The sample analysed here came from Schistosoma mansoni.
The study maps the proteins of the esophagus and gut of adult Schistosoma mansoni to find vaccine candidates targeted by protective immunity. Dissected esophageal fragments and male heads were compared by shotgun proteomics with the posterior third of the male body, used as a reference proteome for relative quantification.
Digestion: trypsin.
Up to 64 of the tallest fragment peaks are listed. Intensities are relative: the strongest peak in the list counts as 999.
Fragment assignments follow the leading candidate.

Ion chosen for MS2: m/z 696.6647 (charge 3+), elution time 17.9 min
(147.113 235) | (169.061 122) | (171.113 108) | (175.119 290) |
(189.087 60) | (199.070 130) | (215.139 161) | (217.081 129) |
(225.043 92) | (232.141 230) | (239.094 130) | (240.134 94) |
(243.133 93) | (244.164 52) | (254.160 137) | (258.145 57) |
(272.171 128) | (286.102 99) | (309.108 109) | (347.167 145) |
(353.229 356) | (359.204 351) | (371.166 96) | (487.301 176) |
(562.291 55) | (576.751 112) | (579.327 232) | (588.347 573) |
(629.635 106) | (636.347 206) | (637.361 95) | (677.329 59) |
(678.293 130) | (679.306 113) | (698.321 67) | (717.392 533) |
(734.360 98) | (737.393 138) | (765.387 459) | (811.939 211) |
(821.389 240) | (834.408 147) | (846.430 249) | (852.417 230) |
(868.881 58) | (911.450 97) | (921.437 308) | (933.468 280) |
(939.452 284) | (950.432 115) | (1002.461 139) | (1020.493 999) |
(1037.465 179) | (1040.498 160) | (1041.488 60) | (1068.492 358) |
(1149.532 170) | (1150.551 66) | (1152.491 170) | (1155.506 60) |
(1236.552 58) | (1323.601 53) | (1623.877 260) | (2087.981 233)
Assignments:
175.12  y1+
189.09  ES-CO internal
199.07  ES-H2O internal
217.08  ES internal
254.16  b2+
272.17  y2+
353.23  b3+
359.20  y3+
487.30  y4+
562.29  b5-NH3+
579.33  b5+
588.35  y5+
636.35  b6+
717.39  y6+
737.39  a7+
765.39  b7+
834.41  b8-H2O+
846.43  y7+
852.42  b8+
921.44  b9-H2O+
933.47  y8+
939.45  b9+
1020.49  y9+
1040.50  a10+
1068.49  b10+
1149.53  y10+
1236.55  y11+
1323.60  y12+
2087.98  p+
Candidate: RPVPEGESSESSEETKSPR
Est. probability: 0.99
Formula: C84H138N26O36; Matched intensity: 64%; Protein match: LTD domain-containing protein (A0A5K4FB57); Protein positions: 16-34; Taxon: Schistosoma mansoni; Precursor neutral mass: 2086.972 Da; Residues whose order the peaks leave open: R1-P2, P4-E5